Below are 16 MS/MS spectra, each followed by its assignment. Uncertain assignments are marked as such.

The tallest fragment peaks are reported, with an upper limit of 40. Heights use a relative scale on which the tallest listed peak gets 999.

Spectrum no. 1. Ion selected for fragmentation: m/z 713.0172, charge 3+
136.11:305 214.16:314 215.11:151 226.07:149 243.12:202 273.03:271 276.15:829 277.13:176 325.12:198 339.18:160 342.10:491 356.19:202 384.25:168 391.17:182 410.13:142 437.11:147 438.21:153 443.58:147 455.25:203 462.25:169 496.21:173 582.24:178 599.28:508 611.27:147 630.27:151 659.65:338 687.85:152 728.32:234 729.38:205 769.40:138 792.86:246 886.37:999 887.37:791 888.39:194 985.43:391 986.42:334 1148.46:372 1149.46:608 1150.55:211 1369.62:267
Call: VNQLVSQGYYVGTEHADTR
Estimated probability: 99%
Not ruled out: none in contention
Protein's organism: Trichodesmium erythraeum | Neutral mass: 2136.030 Da
Explained peaks: 276.15 y2 | 391.17 y3 | 462.25 y4 | 599.28 y5 | 728.32 y6 | 886.37 y8 | 985.43 y9 | 1148.46 y10 | 214.16 b2 | 342.10 b3 | 455.25 b4 | 769.40 b7 | 582.24 y5-NH3 | 325.12 b3-NH3 | 438.21 b4-NH3 or y11³⁺ | 136.11 immonium Y

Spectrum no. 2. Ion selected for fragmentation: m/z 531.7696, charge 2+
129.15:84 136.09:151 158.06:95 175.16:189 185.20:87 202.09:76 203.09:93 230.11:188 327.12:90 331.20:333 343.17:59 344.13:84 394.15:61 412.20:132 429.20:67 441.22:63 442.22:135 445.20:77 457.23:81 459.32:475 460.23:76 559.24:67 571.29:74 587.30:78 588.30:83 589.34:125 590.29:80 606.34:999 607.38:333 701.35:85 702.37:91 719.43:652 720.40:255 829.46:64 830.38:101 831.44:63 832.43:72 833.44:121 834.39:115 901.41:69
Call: GGN[Deamidated]NLFQGVR
Estimated probability: 85%
Not ruled out: GGNN[Deamidated]LFQGVR (confidence 5%)
Protein's organism: Trichodesmium erythraeum | Neutral mass: 1061.525 Da
Explained peaks for the leading candidate: 175.16 y1 | 331.20 y3 | 459.32 y4 | 606.34 y5 | 719.43 y6 | 833.44 y7 | 230.11 b3 | 344.13 b4 | 457.23 b5 | 158.06 y1-NH3 | 441.22 y4-H2O | 442.22 y4-NH3 | 588.30 y5-H2O | 589.34 y5-NH3 | 702.37 y6-NH3 | 327.12 b4-NH3 | 587.30 b6-NH3 | 202.09 a3 | 429.20 a5 | 460.23 y4+i | 607.38 y5+i | 720.40 y6+i

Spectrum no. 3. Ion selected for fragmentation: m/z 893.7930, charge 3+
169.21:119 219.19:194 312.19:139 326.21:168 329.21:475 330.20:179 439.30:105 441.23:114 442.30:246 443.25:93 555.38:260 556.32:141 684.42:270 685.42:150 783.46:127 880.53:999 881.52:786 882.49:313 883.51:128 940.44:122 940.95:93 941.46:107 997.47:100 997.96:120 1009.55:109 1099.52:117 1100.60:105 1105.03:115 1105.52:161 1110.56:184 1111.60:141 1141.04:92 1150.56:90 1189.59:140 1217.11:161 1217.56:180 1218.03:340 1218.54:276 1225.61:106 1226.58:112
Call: VFGPASQLGVSLFEDTEPVELLPGR plus a sodium ion in place of a proton (+21.982 Da), site not determined
Estimated probability: 90%
Not ruled out: none in contention
Protein's organism: Trichodesmium erythraeum | Neutral mass: 2678.357 Da
Explained peaks: 329.21 y3 | 442.30 y4 | 555.38 y5 | 684.42 y6 | 783.46 y7 | 880.53 y8 | 1009.55 y9 | 1110.56 y10 | 1225.61 y11 | 940.95 y17²⁺ | 997.47 y18²⁺ | 1105.03 y20²⁺ | 1217.56 y23²⁺ | 312.19 y3-NH3 | 219.19 a2 | 443.25 y4+i | 685.42 y6+i | 1111.60 y10+i

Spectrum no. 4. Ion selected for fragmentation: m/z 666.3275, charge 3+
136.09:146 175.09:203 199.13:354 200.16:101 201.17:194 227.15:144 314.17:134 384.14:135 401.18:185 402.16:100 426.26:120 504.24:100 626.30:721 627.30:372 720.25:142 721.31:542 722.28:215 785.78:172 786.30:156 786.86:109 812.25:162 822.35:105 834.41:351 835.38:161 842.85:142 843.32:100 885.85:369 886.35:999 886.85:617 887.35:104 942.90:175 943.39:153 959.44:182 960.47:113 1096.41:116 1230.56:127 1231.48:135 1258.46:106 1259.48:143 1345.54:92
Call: ILSLMDEVDGYIPQPER plus a sodium ion in place of a proton (+21.982 Da), site not determined
Estimated probability: 90%
Not ruled out: none in contention
Protein's organism: Trichodesmium erythraeum | Neutral mass: 1995.961 Da
Explained peaks: 175.09 y1 | 401.18 y3 | 201.17 y3²⁺ | 626.30 y5 | 959.44 y8 | 1096.41 y9 | 720.25 y12²⁺ | 785.78 y13²⁺ | 842.85 y14²⁺ | 886.35 y15²⁺ | 942.90 y16²⁺ | 227.15 b2 | 314.17 b3 | 1258.46 b11 | 384.14 y3-NH3 | 199.13 a2 | 136.09 immonium Y | 627.30 y5+i | 960.47 y8+i

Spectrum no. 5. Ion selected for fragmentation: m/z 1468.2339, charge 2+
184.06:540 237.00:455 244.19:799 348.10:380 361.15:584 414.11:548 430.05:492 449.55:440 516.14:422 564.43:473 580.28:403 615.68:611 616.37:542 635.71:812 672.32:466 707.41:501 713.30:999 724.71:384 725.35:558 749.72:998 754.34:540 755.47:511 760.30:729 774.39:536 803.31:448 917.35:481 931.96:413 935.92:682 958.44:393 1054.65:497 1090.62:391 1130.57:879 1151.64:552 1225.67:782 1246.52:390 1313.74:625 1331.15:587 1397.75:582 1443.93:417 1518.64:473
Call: none found
Neutral mass: 2934.453 Da

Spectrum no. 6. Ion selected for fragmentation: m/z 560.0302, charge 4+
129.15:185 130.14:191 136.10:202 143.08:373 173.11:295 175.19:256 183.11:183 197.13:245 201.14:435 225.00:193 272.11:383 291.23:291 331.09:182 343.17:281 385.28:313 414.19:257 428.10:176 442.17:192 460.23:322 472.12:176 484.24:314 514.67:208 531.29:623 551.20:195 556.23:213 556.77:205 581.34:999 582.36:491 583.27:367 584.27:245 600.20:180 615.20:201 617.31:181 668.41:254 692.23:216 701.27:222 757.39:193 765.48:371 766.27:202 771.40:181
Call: AAEAPGAGYHWGMATPSPVLPR as its M+1 isotope
Estimated probability: 99%
Not ruled out: none in contention
Protein's organism: Trichodesmium erythraeum | Neutral mass: 2236.092 Da (M+1 peak)
Explained peaks: 175.19 y1 | 385.28 y3 | 484.24 y4 | 581.34 y5 | 291.23 y5²⁺ | 668.41 y6 | 765.48 y7 | 143.08 b2 | 343.17 b4 | 556.23 b11²⁺ | 272.11 b3 or y2 | 136.10 immonium Y | 582.36 y5+i

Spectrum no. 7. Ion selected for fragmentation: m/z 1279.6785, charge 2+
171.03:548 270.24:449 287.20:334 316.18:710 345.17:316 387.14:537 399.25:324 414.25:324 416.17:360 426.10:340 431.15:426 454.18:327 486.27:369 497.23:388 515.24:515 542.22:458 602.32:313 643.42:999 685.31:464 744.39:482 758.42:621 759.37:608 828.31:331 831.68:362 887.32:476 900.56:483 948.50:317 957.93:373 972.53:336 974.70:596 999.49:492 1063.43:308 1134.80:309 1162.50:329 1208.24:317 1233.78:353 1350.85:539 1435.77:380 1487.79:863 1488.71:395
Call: AVVVGGSDPFAAPEVYLQN[Deamidated]GAAVVVK
Estimated probability: 90%
Not ruled out: none in contention
Protein's organism: Trichodesmium erythraeum | Neutral mass: 2557.342 Da
Explained peaks: 345.17 y3 | 515.24 y5 | 643.42 y7 | 758.42 y8 | 999.49 y10 | 1162.50 y11 | 1487.79 y14 | 744.39 y14²⁺ | 171.03 b2 | 270.24 b3 | 426.10 b5 | 685.31 b8 | 497.23 y5-H2O | 972.53 a11 | 1488.71 y14+i

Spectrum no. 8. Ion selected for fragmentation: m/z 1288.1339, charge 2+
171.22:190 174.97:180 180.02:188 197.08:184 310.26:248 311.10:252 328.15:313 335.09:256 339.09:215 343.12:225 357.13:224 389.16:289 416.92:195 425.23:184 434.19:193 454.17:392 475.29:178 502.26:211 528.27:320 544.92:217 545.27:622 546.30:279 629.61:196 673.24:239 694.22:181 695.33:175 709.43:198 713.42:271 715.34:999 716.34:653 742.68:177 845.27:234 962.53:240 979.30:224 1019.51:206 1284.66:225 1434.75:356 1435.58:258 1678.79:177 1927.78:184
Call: LM[Oxidation]QLFYDTLFENTLDGLPIC[Carbamidomethyl]R
Estimated probability: 90%
Not ruled out: none in contention
Protein's organism: Trichodesmium erythraeum | Neutral mass: 2574.253 Da
Explained peaks: 174.97 y1 | 335.09 y2 | 545.27 y4 | 715.34 y6 | 1434.75 y12 | 389.16 b3 | 502.26 b4 | 528.27 y4-NH3 | 546.30 y4+i | 1435.58 y12+i

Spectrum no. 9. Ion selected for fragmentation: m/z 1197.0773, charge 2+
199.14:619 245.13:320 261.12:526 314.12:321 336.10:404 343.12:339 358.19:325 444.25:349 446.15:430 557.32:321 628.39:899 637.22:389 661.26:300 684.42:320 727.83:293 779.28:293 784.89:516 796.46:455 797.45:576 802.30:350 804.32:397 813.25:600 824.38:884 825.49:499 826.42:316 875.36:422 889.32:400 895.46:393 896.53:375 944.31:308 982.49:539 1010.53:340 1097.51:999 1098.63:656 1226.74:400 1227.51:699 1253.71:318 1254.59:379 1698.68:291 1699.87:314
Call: ILMNRPVASN[Deamidated]GVNSEDLMGFLD
Estimated probability: 85%
Not ruled out: something else (confidence 15%)
Protein's organism: Trichodesmium erythraeum | Neutral mass: 2392.140 Da
Explained peaks: 358.19 b3 | 628.39 b5 | 824.38 b7 | 895.46 b8 | 982.49 b9 | 1097.51 b10 | 1253.71 b12 | 684.42 b13²⁺ | 727.83 b14²⁺ | 1698.68 b16 | 199.14 a2 | 444.25 a4 | 796.46 a7 | 825.49 b7+i | 1098.63 b10+i | 1699.87 b16+i

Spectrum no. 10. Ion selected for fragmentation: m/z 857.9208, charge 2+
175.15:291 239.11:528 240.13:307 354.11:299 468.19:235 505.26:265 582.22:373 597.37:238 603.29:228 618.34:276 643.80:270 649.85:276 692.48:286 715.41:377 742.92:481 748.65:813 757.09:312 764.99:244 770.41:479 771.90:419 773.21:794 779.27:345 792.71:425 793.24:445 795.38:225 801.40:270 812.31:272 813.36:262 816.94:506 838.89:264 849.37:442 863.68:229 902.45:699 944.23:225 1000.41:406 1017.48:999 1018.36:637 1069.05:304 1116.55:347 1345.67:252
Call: QQIDNVN[Deamidated]GNLINTDR
Estimated probability: 98%
Not ruled out: none in contention
Protein's organism: Trichodesmium erythraeum | Neutral mass: 1713.827 Da
Explained peaks: 175.15 y1 | 505.26 y4 | 618.34 y5 | 902.45 y8 | 1017.48 y9 | 1116.55 y10 | 1345.67 y12 | 239.11 b2-H2O | 468.19 b4-NH3 | 582.22 b5-NH3 | 795.38 b7-H2O | 1018.36 y9+i

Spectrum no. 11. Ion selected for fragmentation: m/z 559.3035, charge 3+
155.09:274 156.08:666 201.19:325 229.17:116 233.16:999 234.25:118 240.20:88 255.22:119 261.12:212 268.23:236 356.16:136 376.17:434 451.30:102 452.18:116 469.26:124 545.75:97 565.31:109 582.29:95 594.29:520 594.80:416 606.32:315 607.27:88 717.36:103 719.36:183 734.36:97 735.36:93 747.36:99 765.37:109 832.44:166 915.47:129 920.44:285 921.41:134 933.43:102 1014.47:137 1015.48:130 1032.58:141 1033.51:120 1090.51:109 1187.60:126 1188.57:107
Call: FIDLPGIWQHLTVH
Estimated probability: 99%
Not ruled out: none in contention
Protein's organism: Trichodesmium erythraeum | Neutral mass: 1674.889 Da
Explained peaks: 156.08 y1 | 255.22 y2 | 356.16 y3 | 469.26 y4 | 606.32 y5 | 734.36 y6 | 920.44 y7 | 1090.51 y9 | 545.75 y9²⁺ | 1187.60 y10 | 594.29 y10²⁺ | 765.37 y13²⁺ | 261.12 b2 | 376.17 b3 | 451.30 y4-H2O | 717.36 y6-NH3 | 233.16 a2 | 607.27 y5+i | 921.41 y7+i | 1188.57 y10+i

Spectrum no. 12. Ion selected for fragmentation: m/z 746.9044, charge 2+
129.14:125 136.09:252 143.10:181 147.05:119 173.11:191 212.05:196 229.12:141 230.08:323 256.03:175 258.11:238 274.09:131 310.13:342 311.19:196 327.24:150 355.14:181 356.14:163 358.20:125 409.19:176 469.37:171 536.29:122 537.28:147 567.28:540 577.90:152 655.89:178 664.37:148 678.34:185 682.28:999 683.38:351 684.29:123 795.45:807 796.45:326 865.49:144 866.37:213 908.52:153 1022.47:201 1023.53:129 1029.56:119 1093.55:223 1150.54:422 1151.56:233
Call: AASLGANLIN[Deamidated]GTVYK
Estimated probability: 99%
Not ruled out: none in contention
Protein's organism: Trichodesmium erythraeum | Neutral mass: 1491.794 Da
Explained peaks: 147.05 y1 | 310.13 y2 | 409.19 y3 | 567.28 y5 | 682.28 y6 | 795.45 y7 | 908.52 y8 | 1022.47 y9 | 1093.55 y10 | 1150.54 y11 | 143.10 b2 | 230.08 b3 | 129.14 y1-H2O | 664.37 y6-H2O | 212.05 b3-H2O | 136.09 immonium Y | 683.38 y6+i | 796.45 y7+i | 1023.53 y9+i | 1151.56 y11+i

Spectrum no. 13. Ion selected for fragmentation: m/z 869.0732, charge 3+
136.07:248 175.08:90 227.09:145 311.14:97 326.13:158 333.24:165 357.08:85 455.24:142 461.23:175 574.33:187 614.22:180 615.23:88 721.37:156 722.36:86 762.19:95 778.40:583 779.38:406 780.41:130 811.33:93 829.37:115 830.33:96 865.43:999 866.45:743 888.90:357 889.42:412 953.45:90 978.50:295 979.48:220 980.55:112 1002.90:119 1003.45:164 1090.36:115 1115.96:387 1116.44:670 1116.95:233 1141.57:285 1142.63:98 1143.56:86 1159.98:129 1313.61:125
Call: unassigned
Neutral mass: 2604.198 Da

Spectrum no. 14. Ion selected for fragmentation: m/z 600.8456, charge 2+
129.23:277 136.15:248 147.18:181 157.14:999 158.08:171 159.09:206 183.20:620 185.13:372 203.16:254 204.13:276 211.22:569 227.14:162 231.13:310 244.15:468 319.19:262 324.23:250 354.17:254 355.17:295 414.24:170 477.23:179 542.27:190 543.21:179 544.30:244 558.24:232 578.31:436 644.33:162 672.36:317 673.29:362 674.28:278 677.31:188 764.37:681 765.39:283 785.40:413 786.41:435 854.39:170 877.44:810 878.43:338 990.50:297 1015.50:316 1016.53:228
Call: IPILSVTGTN[Deamidated]GK
Estimated probability: 98%
Not ruled out: none in contention
Protein's organism: Trichodesmium erythraeum | Neutral mass: 1199.677 Da
Explained peaks: 147.18 y1 | 204.13 y2 | 319.19 y3 | 477.23 y5 | 578.31 y6 | 677.31 y7 | 764.37 y8 | 877.44 y9 | 990.50 y10 | 544.30 y11²⁺ | 211.22 b2 | 324.23 b3 | 183.20 a2 | 765.39 y8+i | 878.43 y9+i

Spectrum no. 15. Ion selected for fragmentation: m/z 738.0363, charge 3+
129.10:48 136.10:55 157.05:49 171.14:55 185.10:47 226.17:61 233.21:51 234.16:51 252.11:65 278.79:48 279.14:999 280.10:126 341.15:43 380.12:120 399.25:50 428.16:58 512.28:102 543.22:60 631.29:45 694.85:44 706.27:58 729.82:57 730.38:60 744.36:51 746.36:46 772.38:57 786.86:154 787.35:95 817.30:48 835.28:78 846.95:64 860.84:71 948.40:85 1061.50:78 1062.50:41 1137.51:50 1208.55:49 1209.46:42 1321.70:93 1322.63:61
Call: SPKDDYELLFLHNFITPY
Estimated probability: 99%
Not ruled out: none in contention
Protein's organism: Trichodesmium erythraeum | Neutral mass: 2211.087 Da
Explained peaks: 279.14 y2 | 380.12 y3 | 185.10 b2 | 428.16 b4 | 543.22 b5 | 706.27 b6 | 835.28 b7 | 948.40 b8 | 1061.50 b9 | 1208.55 b10 | 1321.70 b11 | 729.82 b12²⁺ | 786.86 b13²⁺ | 860.84 b14²⁺ | 817.30 b7-H2O | 136.10 immonium Y | 1062.50 b9+i | 1209.46 b10+i | 1322.63 b11+i

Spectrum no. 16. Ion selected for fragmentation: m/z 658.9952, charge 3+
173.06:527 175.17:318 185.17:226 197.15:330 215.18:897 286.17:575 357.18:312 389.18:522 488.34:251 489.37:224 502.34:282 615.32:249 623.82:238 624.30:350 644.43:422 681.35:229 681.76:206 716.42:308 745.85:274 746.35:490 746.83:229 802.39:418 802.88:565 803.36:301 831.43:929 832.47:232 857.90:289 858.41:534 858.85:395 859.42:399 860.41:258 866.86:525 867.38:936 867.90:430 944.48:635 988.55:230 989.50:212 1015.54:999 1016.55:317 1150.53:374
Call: no peptide assigned
Neutral mass: 1973.964 Da

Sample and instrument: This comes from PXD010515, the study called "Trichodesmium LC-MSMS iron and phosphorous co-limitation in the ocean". Sample organism: Trichodesmium erythraeum IMS101. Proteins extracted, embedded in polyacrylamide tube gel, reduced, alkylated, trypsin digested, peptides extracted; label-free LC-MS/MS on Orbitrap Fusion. Sample details: strain: IMS101. The digest was prepared with trypsin. Spectra from Orbitrap Fusion. Fragment m/z values are accurate only to about 0.5.